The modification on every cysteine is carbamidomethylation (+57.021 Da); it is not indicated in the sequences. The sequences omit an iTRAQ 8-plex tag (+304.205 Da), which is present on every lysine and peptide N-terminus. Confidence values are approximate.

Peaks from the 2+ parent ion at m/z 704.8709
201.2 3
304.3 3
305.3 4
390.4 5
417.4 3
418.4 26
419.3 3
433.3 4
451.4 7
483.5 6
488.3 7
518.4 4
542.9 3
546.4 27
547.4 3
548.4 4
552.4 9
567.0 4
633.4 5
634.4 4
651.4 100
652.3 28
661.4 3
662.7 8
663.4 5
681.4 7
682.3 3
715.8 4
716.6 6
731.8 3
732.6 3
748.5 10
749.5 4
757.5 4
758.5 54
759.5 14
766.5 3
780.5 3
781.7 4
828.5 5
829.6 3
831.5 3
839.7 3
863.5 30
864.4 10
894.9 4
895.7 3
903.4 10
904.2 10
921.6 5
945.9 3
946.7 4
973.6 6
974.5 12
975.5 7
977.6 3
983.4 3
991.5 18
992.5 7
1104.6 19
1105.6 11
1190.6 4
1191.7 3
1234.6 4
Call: IQPDYPSER (99%)
Molecular formula: C55[13C]7H97N16[15N]O20
Calculated mass: 1407.7301 Da
Error: -2.0 ppm
Intensity explained: 69%
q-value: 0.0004
Protein: Sin3A associated protein 130 (Sap130, A0ABK0MAF5)
Location: 433-441
Neutral mass: 1407.727 Da
Order taken from the database: P6-S7
Matched peaks:
ion	m/z
y2	304.3
a1	390.4
b1	418.4
b1 iso1	419.3
y4	488.3
a2	518.4
b2	546.4
b2 iso1	547.4
y5-H2O	633.4
y5	651.4
y5 iso1	652.3
y6-H2O	748.5
y6-H2O iso1	749.5
b4	758.5
b4 iso1	759.5
y6	766.5
y7	863.5
y7 iso1	864.4
b5-H2O	903.4
b5	921.6
y8-H2O	973.6
y8-NH3	974.5
y8-NH3 iso1	975.5
y8	991.5
y8 iso1	992.5
b8	1234.6

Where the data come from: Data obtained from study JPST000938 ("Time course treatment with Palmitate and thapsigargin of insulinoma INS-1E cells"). The sample was obtained from Rattus rattus. Recorded for this sample: material: INS-1E insulinoma cells; strain: INS-1E. The sample was digested using trypsin. Measured on LTQ Orbitrap Velos (CID). Fragment tolerance: 0.5 m/z.